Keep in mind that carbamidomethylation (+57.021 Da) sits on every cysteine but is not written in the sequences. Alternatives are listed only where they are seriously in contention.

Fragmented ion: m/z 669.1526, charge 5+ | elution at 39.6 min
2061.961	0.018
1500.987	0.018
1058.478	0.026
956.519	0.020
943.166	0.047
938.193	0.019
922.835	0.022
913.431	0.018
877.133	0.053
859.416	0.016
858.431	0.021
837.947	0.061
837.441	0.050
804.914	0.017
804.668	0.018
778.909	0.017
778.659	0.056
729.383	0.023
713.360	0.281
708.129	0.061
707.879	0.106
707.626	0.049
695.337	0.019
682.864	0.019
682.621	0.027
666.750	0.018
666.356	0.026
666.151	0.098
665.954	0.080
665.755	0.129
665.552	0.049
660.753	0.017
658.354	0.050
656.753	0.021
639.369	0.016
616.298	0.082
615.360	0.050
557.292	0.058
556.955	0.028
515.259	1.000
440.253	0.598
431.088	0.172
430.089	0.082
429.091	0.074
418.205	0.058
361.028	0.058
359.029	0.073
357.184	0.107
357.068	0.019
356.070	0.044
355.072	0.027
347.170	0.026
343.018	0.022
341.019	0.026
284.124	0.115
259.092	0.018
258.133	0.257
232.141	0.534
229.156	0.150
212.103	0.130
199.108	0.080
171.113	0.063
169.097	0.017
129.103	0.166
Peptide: KGDLSVEEVM(+15.99)KIKAEIKAAKADEEPTPADGR
Probability correct: 90%
Runners-up: none
Elemental formula: C142H241N39O51S
Precursor error: +2.4 ppm
Share of listed intensity explained: 57%
Protein: Uncharacterized protein KIAA1143 (KIAA1143, Q96AT1)
Residues: 64-94
Observed mass: 3340.727 Da
Order not shown by the fragments: K1-E7, V9-I12, K13-E15, I16-E24, G30-R31
Peak assignments: b_2-NH3+ 169.097 | b_4-NH3++ 199.108 | y_2+ 232.141 | y_5++ 258.133 | internal EE 259.092 | b_3-NH3+ 284.124 | y_3+ 347.170 | y_7++ 357.184 | y_4+ 418.205 | y_5+ 515.259 | y_16+++ 556.955 | y_6+ 616.298 | precursor-H2O^5 665.552 | precursor-NH3^5 665.755 | precursor-NH3^5 iso1 665.954 | precursor-NH3^5 iso2 666.151 | y_19+++ 666.356 | y_7-H2O+ 695.337 | y_7+ 713.360 | b_7+ 729.383 | b_15++ 837.441 | b_15++ iso1 837.947 | b_8+ 858.431 | b_24+++ 877.133 | b_26+++ 943.166

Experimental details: Sample: Homo sapiens. enzyme=trypsin. Fragmentation was carried out by HCD.